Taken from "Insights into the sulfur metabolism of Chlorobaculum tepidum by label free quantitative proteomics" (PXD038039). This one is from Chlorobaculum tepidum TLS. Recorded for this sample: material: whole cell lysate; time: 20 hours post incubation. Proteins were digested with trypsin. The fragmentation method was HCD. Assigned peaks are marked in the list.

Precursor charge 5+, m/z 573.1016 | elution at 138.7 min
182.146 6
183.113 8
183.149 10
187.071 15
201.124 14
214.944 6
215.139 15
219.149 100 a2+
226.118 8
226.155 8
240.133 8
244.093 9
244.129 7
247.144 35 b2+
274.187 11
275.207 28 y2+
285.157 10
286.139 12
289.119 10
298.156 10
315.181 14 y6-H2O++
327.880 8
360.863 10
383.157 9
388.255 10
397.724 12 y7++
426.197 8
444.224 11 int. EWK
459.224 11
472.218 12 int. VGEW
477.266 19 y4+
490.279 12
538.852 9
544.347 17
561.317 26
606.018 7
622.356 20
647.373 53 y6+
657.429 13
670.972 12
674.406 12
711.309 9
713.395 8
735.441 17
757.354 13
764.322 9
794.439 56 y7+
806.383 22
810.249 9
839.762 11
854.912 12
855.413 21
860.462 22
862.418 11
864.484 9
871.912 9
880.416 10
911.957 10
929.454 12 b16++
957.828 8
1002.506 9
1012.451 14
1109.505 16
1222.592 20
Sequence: VFVGEWKPSDKPKDEDPLFGLSDKK (confidence 90%)
Modified residues: none; Monoisotopic mass: 2860.4647 Da; Bonds covered: 6 of 24; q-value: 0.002; Protein match: Uncharacterized protein (CT1920, Q8KB69); Protein positions: 31-55; Organism: Chlorobaculum tepidum; Precursor neutral mass: 2860.472 Da
Likely also present: EGVDAIAAMLR [z=2] - 187.071 is b2+ | 286.139 is b3+ | 490.279 is y4+ | 561.317 is y5+ | 674.406 is y6+ | 860.462 is y8+